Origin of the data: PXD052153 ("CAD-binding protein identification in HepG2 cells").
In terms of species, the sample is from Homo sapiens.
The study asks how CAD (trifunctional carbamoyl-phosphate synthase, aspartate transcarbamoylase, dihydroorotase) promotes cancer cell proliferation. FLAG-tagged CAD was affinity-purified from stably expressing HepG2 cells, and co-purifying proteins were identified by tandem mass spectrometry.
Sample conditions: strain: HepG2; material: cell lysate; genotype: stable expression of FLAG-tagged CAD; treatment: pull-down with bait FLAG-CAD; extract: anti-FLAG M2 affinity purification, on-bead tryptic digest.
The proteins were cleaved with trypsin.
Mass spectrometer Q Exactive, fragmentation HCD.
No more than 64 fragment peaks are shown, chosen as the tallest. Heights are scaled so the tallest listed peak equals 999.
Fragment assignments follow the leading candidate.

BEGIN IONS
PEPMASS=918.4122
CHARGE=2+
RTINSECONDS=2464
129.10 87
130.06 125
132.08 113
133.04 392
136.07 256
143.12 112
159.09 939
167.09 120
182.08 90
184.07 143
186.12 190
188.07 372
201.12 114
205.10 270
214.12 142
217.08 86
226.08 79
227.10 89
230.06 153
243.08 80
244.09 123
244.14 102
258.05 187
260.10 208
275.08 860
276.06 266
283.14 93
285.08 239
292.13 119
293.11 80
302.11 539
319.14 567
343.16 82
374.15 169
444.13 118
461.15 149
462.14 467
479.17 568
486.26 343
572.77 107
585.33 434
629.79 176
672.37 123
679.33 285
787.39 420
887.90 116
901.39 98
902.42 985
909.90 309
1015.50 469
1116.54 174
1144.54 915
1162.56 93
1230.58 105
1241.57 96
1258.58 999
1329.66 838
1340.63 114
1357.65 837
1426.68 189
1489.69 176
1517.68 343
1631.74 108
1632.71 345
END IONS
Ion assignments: 205.10 y1; 319.14 y2; 479.17 y3; 244.14 b2; 486.26 b4; 585.33 b5; 672.37 b6; 787.39 b7; 902.42 b8; 1015.50 b9; 1144.54 b10; 572.77 b10^2+; 1258.58 b11; 629.79 b11^2+; 1357.65 b12; 679.33 b12^2+; 1517.68 b13; 302.11 y2-NH3; 461.15 y3-H2O; 462.14 y3-NH3; 1340.63 b12-NH3; 1116.54 a10; 1230.58 a11; 1329.66 a12; 1489.69 a13; 909.90 parent-NH3^2+; 186.12 int NV-CO; 214.12 int NV; 226.08 int EN-H2O; 244.09 int EN; 260.10 int VC[+57.0215]; 275.08 int C[+57.0215]N; 343.16 int ENV; 374.15 int NVC[+57.0215]; 133.04 C(cam) immonium; 159.09 W immonium
Suggested sequence: SRLEVSDDLENVC[+57.0215]NW
How sure: very high
Modifications: carbamidomethylation on C13; Formula: C76H118N22O29S; Explained intensity: 77%; From protein: Protein phosphatase 1B (PPM1B, O75688); Location: 260-274; Cleavage: one end was not made by the enzyme; Order not fixed by the main ion series: S1-R2, L3-E4